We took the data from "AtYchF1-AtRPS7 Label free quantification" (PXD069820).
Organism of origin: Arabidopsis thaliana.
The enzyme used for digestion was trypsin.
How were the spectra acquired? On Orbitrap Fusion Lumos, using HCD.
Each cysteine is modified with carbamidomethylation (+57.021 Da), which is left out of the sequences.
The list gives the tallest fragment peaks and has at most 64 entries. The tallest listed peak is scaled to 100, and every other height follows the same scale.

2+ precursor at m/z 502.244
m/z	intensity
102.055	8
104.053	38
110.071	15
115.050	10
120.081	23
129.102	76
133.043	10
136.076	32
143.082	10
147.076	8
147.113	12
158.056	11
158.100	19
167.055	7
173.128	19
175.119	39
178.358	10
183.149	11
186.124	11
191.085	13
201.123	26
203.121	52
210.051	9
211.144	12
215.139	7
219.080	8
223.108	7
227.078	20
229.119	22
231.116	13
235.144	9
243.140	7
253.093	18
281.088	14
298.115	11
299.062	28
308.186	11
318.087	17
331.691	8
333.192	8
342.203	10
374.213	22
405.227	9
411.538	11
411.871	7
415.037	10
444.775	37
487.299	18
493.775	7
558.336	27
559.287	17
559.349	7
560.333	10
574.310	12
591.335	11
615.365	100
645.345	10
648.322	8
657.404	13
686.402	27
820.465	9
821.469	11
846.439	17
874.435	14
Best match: [+43.0058]-NCAPIMVR [90%]
Modifications: carbamylation on the N-terminus | Formula: C40H70N14O12S2 | Calculated mass: 1002.4739 Da | Intensity explained: 25% | Cleavages seen: 5 of 7 | Stretches of unproven order: P4-I5, M6-V7
Matched peaks: 615.37 y5; 175.12 y1; 104.05 immonium M; 686.40 y6; 846.44 y7; 318.09 b2; 308.19 y5++; 158.06 b1; 133.04 immonium C(cam); 405.23 y3